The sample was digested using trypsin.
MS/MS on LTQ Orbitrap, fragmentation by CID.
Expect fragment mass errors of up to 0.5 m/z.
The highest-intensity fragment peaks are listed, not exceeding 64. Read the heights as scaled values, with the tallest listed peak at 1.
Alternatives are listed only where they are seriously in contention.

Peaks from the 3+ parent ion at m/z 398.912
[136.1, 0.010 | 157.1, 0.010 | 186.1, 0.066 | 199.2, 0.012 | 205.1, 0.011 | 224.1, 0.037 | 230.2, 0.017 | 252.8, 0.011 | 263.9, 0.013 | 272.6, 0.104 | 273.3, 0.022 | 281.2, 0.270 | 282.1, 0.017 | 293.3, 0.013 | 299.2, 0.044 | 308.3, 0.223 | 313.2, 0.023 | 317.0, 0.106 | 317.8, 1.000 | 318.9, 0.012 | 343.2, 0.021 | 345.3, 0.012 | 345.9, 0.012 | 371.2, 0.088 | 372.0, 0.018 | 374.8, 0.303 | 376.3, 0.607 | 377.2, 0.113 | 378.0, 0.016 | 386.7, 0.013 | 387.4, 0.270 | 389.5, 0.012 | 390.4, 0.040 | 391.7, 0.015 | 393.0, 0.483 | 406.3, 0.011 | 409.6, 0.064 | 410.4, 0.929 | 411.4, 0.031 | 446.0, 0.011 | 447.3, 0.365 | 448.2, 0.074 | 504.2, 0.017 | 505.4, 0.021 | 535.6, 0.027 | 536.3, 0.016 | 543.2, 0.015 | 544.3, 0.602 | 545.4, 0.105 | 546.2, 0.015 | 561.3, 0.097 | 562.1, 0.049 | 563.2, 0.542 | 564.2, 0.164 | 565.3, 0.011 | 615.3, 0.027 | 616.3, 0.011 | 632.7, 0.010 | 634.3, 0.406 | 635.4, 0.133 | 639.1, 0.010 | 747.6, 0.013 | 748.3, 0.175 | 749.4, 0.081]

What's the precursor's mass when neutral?
(m/z − 1.00728) × 3 = 1193.714 Da.

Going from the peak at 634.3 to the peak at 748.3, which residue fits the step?
The interval measures 114.0 and matches asparagine (N), residue mass 114.0.

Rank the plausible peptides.
[TMT6plex]-LGYANAK[TMT6plex] [near certain, 99%]

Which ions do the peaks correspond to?
b4++ 317.8, b6++ 410.4, y1+ 376.3, y3-NH3+ 544.3, b3+ 563.2, precursor-H2O+++ 393.0, b4+ 634.3, y2+ 447.3, b5++ 374.8, y3++ 281.2, b5+ 748.3, b3+ M+1 564.2, b4+ M+1 635.4, y1+ M+1 377.2, y4++ 317.0, y3-NH3+ M+1 545.4, y3+ 561.3, b5+ M+1 749.4, y2+ M+1 448.2, y3+ M+1 562.1, y2++ 224.1, y4-NH3+ 615.3, b1+ 343.2

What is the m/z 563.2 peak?
That's b3+ at m/z 563.2, in other words the first 3 residues (LGY), charge 1+.

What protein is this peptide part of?
Eukaryotic translation initiation factor 2 subunit 3B (EIF2S3B, Q2VIR3), residues 81 to 87; it is shared, with other genes numbering 1.

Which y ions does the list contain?
y1, y2, y3 and y4.